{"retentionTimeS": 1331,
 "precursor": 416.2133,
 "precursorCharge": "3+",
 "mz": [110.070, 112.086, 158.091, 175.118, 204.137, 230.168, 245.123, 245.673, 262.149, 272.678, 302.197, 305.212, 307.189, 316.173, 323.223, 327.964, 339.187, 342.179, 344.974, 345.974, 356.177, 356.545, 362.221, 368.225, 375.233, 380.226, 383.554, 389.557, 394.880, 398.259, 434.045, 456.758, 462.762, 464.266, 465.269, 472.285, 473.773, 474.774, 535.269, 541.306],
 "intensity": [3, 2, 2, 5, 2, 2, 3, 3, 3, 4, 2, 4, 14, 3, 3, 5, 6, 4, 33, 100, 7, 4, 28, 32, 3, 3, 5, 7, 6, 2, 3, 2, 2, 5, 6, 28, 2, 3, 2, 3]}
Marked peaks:
472.285 → y4
339.187 → b3-98^2
394.880 → precursor-64^3
383.554 → precursor-98^3
175.118 → y1
305.212 → whole tag
541.306 → y5-98
245.123 → y2-17
262.149 → y2
375.233 → y3
112.086 → imm(R-17)
158.091 → y1-17
Ranked matches:
1) [+304.2071]-M[+15.9949]RS[+79.9663]PISR [secure]
Bonds covered: 4 of 6
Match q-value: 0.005
Specificity: one end was not made by the enzyme

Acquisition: Conditions of this sample: fraction: 7. The protein sample was treated with trypsin for digestion. Spectra were acquired by HCD fragmentation.